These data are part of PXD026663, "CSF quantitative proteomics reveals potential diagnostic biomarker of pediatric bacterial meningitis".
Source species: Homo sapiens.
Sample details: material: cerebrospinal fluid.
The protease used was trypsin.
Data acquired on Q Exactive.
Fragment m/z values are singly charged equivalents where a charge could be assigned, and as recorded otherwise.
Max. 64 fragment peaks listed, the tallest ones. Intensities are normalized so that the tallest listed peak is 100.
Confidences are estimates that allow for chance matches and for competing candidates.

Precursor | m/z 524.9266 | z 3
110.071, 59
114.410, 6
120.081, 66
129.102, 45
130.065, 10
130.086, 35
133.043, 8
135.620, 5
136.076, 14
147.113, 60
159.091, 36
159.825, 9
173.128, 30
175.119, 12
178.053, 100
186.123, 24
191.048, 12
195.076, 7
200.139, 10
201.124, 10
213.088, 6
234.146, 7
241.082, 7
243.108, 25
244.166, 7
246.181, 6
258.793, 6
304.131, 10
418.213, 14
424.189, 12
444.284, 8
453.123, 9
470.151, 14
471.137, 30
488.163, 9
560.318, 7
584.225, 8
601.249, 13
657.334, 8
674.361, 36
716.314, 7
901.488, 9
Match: QEDDLANINQWVK
Estimated confidence: firm
Modifications: none; Precursor mass error: -0.0 ppm; Source protein: Alpha-2-antiplasmin (SERPINF2, P08697); Protein positions: 197-209; Organism: Homo sapiens; Neutral mass: 1571.758 Da; Order not fixed by the main ion series: Q1-D4, N7-I8, Q10-W11
Fragment matches: 147.113 [y1+], 246.181 [y2+], 560.318 [y4+], 674.361 [y5+], 901.488 [y7+], 488.163 [b4+], 601.249 [b5+], 129.102 [y1-H2O+], 130.086 [y1-NH3+], 657.334 [y5-NH3+], 241.082 [b2-NH3+], 470.151 [b4-H2O+], 471.137 [b4-NH3+], 584.225 [b5-NH3+], 159.091 [immonium W]